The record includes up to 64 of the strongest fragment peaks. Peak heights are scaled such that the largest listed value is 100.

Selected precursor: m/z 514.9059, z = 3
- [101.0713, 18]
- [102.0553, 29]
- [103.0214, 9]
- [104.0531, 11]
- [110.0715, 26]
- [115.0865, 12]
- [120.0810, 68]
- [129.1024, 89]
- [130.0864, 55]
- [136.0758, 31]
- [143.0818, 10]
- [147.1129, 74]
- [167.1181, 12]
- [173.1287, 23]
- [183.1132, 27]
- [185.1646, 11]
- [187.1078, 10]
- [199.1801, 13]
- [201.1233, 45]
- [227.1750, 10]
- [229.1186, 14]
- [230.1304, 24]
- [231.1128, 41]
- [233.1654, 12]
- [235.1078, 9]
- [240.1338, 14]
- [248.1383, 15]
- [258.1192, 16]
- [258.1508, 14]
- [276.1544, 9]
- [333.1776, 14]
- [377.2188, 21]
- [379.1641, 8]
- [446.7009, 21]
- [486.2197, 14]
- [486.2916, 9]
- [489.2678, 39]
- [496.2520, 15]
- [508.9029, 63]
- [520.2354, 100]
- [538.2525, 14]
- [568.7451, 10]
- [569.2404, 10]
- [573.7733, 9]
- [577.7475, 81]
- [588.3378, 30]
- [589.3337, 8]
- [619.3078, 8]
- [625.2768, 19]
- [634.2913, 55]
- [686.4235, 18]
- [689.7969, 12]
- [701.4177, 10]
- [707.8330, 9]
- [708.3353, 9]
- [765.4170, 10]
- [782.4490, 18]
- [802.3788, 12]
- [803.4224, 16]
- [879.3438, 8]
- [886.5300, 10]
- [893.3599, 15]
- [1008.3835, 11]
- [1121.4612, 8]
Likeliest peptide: QFLDFGRDNACEK
P(correct): 99%
Mods: none
Formula: C66H99N19O22S
Precursor mass error: +1.7 ppm
Intensity explained: 53%
Bonds covered: 8 of 12
Protein match: [Pyruvate dehydrogenase (acetyl-transferring)] kinase isozyme 3, mitochondrial (Pdk3, Q922H2)
Neutral mass: 1541.696 Da
Order taken from the database: F2-L3, R7-A10
Fragment assignments: y1 = 147.1129 | y2 = 276.1544 | y3 = 379.1641 | y8++ = 446.7009 | y9++ = 520.2354 | y10++ = 577.7475 | y12++ = 707.8330 | b6 = 708.3353 | y1-H2O = 129.1024 | y1-NH3 = 130.0864 | y10-H2O++ = 568.7451 | y10-NH3++ = 569.2404 | b9-H2O++ = 538.2525 | b10-H2O++ = 573.7733 | b11-H2O++ = 625.2768 | b12-H2O++ = 689.7969 | a1 = 101.0713 | a2 = 248.1383 | p-H2O+++ = 508.9029 | int(LD-CO) = 201.1233 | int(LD) = 229.1186 | imm(E) = 102.0553 | imm(F) = 120.0810

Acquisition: Organism: Mus musculus. The proteins were cleaved with trypsin. The fragmentation method was HCD, and the measurements were made on Q Exactive HF.